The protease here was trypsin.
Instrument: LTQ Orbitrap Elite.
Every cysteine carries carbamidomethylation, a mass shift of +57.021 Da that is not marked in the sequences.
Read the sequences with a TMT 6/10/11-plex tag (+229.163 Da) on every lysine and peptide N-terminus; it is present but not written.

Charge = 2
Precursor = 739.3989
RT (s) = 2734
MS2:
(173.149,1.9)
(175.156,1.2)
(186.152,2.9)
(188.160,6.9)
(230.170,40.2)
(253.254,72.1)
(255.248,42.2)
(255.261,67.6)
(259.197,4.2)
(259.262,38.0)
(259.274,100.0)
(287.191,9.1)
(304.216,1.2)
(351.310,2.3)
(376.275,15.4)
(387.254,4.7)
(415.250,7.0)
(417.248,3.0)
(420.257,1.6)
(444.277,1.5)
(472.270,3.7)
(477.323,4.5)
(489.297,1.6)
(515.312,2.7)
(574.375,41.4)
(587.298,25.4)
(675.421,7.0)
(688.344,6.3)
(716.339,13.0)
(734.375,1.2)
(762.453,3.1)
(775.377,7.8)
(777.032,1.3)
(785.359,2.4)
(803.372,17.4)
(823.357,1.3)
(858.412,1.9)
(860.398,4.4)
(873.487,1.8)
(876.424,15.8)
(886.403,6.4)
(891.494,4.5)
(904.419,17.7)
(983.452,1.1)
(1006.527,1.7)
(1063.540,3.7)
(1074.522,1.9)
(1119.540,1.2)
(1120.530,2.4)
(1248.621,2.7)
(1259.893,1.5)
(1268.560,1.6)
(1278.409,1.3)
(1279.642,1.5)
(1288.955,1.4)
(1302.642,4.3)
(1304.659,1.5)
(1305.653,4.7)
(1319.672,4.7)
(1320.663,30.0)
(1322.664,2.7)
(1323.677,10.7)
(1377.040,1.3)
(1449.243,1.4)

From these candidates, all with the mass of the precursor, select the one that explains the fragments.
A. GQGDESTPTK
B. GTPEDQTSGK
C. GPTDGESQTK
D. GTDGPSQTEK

Answer A: GQGDESTPTK.

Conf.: very strong
Annotated peaks:
376.275  y1
477.323  y2
574.375  y3
675.421  y4
762.453  y5
891.494  y6
1006.527  y7
1063.540  y8
287.191  b1
415.250  b2
472.270  b3
587.298  b4
716.339  b5
803.372  b6
904.419  b7
873.487  y6-H2O
785.359  b6-H2O
886.403  b7-H2O
983.452  b8-H2O
259.197  a1
387.254  a2
444.277  a3
688.344  a5
775.377  a6
876.424  a7
230.170  tag ion